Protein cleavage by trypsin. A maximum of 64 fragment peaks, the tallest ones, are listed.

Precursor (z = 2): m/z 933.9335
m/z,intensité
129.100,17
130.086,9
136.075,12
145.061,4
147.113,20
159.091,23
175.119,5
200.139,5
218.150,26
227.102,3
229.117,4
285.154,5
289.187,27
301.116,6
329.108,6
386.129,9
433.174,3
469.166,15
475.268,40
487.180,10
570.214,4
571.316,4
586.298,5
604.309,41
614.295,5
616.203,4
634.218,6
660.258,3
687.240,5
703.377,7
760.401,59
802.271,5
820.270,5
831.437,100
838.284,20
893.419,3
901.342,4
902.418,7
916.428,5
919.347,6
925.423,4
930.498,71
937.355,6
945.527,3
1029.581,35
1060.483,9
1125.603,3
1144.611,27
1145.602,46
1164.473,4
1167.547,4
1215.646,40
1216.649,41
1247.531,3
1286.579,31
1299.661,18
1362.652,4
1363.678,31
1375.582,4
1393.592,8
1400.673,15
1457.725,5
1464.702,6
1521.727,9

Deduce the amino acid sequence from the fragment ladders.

Precursor at m/z 933.9335 and 2+, hence neutral mass 1865.852 Da.

y-ion series, C-terminus onward, starting at 19.018 (water plus a proton):
y1 147.113: +128.095 = K
y2 218.150: +71.037 = A
y3 289.187: +71.037 = A
y4 475.268: +186.081 = W
y5 604.309: +129.041 = E
y6 703.377: +99.068 = V
y7 760.401: +57.024 = G
y8 831.437: +71.036 = A
y9 930.498: +99.061 = V
y10 1029.581: +99.083 = V
y11 1144.611: +115.030 = D
y12 1215.646: +71.035 = A
From the end of the y ladder to the whole peptide (MH+): 651.21 = a stretch of undetermined residues

b ladder as read from the N-terminus, with a proton (1.007) as the base:
b? 838.284: +837.277 = a stretch of undetermined residues
b? 937.355: +99.071 = V
b? 1164.473: +227.118 = a gap that fits L/I + N, or Q + V (order open)

So far the sequence reads <gap 651.21>ADVVAGVEWAAK, with masses in place of the unread parts.

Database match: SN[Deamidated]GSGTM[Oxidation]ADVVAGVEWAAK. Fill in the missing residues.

651.21: SN[Deamidated]GSGTM[Oxidation], 651.217 by calculation
Whole peptide: calculated 1865.847 Da, measured 1865.852.

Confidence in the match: 95%
Matched peaks:
| m/z | ion |
|---|---|
| 147.113 | y1 |
| 218.150 | y2 |
| 289.187 | y3 |
| 475.268 | y4 |
| 604.309 | y5 |
| 703.377 | y6 |
| 760.401 | y7 |
| 831.437 | y8 |
| 930.498 | y9 |
| 1029.581 | y10 |
| 1144.611 | y11 |
| 1215.646 | y12 |
| 1362.652 | y13 |
| 838.284 | b9 |
| 937.355 | b10 |
| 1164.473 | b13 |
| 130.086 | y1-NH3 |
| 200.139 | y2-H2O |
| 586.298 | y5-H2O |
| 329.108 | b4-H2O |
| 386.129 | b5-H2O |
| 487.180 | b6-H2O |
| 634.218 | b7-H2O |
| 820.270 | b9-H2O |
| 919.347 | b10-H2O |
| 1375.582 | b15-NH3 |
| 925.423 | precursor-NH3++ |
| 145.061 | GS internal |
| 229.117 | VE internal |
| 433.174 | M[Oxidation]ADV internal |
| 159.091 | imm W |
| 1216.649 | y12 iso1 |